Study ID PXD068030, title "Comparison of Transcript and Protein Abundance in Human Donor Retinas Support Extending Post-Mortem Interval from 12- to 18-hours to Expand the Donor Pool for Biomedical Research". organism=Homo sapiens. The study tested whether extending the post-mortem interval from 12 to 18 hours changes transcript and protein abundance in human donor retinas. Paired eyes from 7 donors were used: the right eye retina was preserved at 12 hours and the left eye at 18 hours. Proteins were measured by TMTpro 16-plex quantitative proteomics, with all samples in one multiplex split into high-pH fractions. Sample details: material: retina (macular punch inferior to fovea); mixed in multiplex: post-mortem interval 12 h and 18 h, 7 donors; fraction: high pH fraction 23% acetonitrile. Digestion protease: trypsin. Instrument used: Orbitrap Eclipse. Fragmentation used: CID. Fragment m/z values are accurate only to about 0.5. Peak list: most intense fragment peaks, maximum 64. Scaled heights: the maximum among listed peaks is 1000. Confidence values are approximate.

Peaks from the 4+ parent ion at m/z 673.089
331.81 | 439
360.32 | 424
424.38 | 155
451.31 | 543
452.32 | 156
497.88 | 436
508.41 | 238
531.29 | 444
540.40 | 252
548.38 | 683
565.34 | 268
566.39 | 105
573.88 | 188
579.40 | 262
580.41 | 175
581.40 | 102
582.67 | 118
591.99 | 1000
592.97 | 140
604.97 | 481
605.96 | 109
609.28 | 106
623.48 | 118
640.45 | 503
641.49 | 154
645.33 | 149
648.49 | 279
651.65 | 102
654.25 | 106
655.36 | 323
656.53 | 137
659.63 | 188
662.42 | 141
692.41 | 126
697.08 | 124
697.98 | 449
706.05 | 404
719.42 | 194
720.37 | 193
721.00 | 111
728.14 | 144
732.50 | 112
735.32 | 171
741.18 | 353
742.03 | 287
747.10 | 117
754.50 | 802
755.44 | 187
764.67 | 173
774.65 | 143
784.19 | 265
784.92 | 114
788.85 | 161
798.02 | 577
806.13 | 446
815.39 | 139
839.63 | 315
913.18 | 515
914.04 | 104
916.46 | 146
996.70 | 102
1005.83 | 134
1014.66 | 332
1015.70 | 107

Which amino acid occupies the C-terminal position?
Lysine (K).

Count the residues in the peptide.
The peptide is 19 residues long.

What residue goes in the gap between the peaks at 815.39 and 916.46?
The gap is 101.07, which matches threonine (T), residue mass 101.05.

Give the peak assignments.
331.81 -> y4++, 424.38 -> y6++ or a1, 451.31 -> y1, 497.88 -> y7++, 508.41 -> y2, 548.38 -> y8++ or y3-NH3, 565.34 -> y3, 566.39 -> y3 iso1, 591.99 -> y9++, 648.49 -> y10++, 662.42 -> y4, 697.98 -> b9++, 706.05 -> y11++, 719.42 -> y5, 741.18 -> y12++, 754.50 -> b10++, 798.02 -> b11++, 806.13 -> y13++, 815.39 -> b4, 839.63 -> b12-H2O++, 913.18 -> b13-H2O++, 916.46 -> b5, 1014.66 -> b15++

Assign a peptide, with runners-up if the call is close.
{"(+304.21)-M(+15.99)AYETYEADLSTFQGPGGK(+304.21)": 0.99}